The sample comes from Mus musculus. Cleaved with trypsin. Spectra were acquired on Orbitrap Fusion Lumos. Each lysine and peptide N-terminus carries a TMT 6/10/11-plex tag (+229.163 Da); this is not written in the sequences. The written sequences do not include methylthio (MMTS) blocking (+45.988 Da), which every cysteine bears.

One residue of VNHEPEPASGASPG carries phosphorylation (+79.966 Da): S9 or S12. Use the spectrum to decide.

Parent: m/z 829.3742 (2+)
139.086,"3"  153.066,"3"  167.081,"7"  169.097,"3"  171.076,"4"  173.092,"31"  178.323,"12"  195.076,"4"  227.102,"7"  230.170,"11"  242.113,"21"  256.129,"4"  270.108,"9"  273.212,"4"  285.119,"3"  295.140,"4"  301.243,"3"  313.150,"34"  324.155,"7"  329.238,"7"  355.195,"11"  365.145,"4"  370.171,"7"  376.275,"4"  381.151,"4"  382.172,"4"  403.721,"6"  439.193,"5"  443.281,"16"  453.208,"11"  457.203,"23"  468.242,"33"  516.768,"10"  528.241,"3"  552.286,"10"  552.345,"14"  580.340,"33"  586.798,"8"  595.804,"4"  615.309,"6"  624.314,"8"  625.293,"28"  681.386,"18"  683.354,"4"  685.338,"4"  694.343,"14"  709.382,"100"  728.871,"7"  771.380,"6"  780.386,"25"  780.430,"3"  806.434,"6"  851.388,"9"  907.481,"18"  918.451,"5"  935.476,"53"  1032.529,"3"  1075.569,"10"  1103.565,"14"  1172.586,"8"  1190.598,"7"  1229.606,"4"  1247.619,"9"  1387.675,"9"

The site is S12, and the peptide is written VNHEPEPASGAS[Phospho]PG. For b10 2+ at 624.314, b9 at 1190.598 and b10 at 1247.619, S12 gives a match and placement on S9 gives none.

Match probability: 0.99
What each peak is: 173.092 [y2] | 329.238 [b1] | 443.281 [b2] | 580.340 [b3] | 709.382 [b4] | 806.434 [b5] | 935.476 [b6] | 1032.529 [b7] | 516.768 [b7 2+] | 1103.565 [b8] | 552.286 [b8 2+] | 1190.598 [b9] | 595.804 [b9 2+] | 1247.619 [b10] | 624.314 [b10 2+] | 242.113 [y3-H3PO4] | 313.150 [y4-H3PO4] | 370.171 [y5-H3PO4] | 457.203 [y6-H3PO4] | 528.241 [y7-H3PO4] | 625.293 [y8-H3PO4] | 851.388 [y10-H3PO4] | 918.451 [b6-NH3] | 1172.586 [b9-H2O] | 586.798 [b9-H2O 2+] | 1229.606 [b10-H2O] | 615.309 [b10-H2O 2+] | 1387.675 [b12-H3PO4] | 694.343 [b12-H3PO4 2+] | 301.243 [a1] | 552.345 [a3] | 681.386 [a4] | 907.481 [a6] | 1075.569 [a8] | 780.386 [precursor-H3PO4 2+] | 169.097 [int. PA] | 227.102 [int. EP] | 256.129 [int. PAS] | 324.155 [int. PEP] | 381.151 [int. NHE] | 230.170 [cleaved tag]